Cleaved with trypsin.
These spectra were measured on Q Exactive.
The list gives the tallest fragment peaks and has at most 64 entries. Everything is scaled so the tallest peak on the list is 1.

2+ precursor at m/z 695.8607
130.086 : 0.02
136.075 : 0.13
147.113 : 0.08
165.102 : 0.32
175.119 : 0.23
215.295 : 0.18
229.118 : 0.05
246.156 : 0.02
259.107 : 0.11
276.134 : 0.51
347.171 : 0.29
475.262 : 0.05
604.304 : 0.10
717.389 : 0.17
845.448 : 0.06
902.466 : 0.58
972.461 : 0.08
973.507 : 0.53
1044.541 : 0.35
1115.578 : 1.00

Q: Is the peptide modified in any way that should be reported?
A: Nope.

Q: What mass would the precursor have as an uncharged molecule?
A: Neutral mass = 2 × (m/z − 1.00728) = 1389.707 Da.

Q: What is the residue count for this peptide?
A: 13 residues.

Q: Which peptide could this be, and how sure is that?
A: FQAAAGQLEQTAR (very strong, 99%)

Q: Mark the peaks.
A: 175.119 y1; 246.156 y2; 475.262 y4; 604.304 y5; 717.389 y6; 845.448 y7; 902.466 y8; 973.507 y9; 1044.541 y10; 1115.578 y11; 276.134 b2; 347.171 b3; 259.107 b2-NH3

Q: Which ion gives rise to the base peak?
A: Peak at m/z 1115.578, assigned y11: the last 11 residues (AAAGQLEQTAR), charge 1+.

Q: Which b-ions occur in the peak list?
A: b2 and b3.